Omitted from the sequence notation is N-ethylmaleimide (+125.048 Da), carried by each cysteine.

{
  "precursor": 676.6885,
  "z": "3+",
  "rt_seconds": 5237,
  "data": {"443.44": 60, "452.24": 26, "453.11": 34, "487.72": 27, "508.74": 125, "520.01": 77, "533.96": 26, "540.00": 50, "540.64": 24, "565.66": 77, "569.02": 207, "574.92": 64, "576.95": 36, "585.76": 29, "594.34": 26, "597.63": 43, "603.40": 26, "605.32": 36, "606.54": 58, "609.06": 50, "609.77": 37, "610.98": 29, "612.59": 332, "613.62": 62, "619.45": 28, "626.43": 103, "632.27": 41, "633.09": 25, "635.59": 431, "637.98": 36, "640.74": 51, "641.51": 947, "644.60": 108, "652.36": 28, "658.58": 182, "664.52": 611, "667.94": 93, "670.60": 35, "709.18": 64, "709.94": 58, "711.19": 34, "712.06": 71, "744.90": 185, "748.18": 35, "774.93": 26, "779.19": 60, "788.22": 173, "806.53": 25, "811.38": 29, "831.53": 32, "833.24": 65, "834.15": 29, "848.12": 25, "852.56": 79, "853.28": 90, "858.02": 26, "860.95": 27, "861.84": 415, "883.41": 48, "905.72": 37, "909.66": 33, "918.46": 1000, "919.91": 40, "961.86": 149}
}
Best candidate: RPGGHLVSVLNSAEASFLSS
Conf.: 99%
Modified residues: none
Calculated mass: 2027.0436 Da
Precursor mass error: +0.0 ppm
Intensity explained: 29%
Bond coverage: 7 of 19
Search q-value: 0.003
Organism: Mus musculus
Peaks accounted for: 508.74: b10^2, 744.90: b15^2, 788.22: b16^2, 811.38: y8, 861.84: b17^2, 918.46: b18^2, 961.86: b19^2

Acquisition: The protease used was trypsin. The instrument was Orbitrap Fusion Lumos, and the fragmentation method was CID. Fragment tolerance: 0.5 m/z.